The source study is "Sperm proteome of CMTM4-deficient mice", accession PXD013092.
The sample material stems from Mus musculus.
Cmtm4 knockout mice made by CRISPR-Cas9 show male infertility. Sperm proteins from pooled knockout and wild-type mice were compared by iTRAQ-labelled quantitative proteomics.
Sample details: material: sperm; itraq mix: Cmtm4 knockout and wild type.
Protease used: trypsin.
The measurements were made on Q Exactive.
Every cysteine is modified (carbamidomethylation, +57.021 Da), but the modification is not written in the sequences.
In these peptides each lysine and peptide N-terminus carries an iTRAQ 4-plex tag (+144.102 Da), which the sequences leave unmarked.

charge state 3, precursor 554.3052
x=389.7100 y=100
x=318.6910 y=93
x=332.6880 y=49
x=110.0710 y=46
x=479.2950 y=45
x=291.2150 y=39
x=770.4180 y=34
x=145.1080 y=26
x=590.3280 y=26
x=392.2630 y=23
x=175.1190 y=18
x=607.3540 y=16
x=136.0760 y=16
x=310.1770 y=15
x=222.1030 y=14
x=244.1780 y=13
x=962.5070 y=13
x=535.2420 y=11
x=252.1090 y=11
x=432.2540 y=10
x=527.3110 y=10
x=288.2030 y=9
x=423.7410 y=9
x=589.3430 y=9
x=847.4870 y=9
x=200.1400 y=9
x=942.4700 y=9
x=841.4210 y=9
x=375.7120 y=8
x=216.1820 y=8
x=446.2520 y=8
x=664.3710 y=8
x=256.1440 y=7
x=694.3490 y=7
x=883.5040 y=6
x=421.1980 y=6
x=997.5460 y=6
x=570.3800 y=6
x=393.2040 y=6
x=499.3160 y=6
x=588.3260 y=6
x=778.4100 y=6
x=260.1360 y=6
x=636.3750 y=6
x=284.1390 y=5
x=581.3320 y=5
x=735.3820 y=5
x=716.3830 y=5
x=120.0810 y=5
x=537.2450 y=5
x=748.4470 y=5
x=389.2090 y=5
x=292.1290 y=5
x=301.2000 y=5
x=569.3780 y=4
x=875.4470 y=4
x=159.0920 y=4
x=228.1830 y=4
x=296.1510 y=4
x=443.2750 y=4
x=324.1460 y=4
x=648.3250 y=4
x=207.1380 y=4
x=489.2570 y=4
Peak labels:
b5(2+) 389.71
b4(2+) 332.69
H immonium 110.07
y3 479.30
y1 291.22
y5 770.42
tag ion 145.11
y4-17 590.33
y2 392.26
y4 607.35
Y immonium 136.08
b1 244.18
int(PWHN) 535.24
int(HN) 252.11
b3 527.31
y4-18 589.34
a1 216.18
b6(2+) 446.25
b4 664.37
int(PW-28) 256.14
y6 883.50
int(PWH) 421.20
y7 997.55
a3 499.32
b5 778.41
a4 636.38
int(PW) 284.14
int(YQ) 292.13
W immonium 159.09
int(WH-28) 296.15
int(WH) 324.15
int(PWHNI) 648.33
Matches:
#1 VPWHNIYQSTK [0.99]
Theoretical neutral mass: 1659.8977 Da; Mass error: -2.3 ppm; Protein's organism: Mus musculus; Termini: one end was not made by the enzyme; Order taken from the database: P2-W3